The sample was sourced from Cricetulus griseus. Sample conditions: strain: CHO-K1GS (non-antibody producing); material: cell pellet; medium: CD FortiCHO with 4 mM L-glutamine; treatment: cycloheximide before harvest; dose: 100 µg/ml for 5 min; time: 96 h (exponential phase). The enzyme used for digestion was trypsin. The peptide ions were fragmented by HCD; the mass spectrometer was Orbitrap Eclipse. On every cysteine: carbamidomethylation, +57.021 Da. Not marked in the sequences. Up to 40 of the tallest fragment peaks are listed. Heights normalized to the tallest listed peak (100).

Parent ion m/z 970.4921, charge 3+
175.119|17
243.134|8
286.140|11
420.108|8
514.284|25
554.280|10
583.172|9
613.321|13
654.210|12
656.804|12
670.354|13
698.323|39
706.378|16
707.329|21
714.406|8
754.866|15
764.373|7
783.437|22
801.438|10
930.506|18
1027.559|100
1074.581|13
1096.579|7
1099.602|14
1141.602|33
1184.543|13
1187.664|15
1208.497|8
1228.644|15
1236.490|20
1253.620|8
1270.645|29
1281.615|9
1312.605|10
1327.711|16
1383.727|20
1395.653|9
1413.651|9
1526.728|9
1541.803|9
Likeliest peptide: LGDPAEYAHMVQTIIENPFLN[-17.0265]GEVIR
Assignment confidence: very weak, 35%
Next best: something else (moderate, 65%)
Precursor neutral mass: 2908.454 Da
Peaks accounted for: y1 (175.119) | y6 (670.354) | y7 (783.437) | y8 (930.506) | y9 (1027.559) | y9²⁺ (514.284) | y10 (1141.602) | y11 (1270.645) | y12 (1383.727) | b3 (286.140) | b11 (1184.543) | b12 (1312.605) | b12²⁺ (656.804) | b13 (1413.651) | b13²⁺ (707.329) | b14 (1526.728) | y11-NH3 (1253.620) | b13-H2O²⁺ (698.323) | b14-H2O²⁺ (754.866) | internal IE (243.134)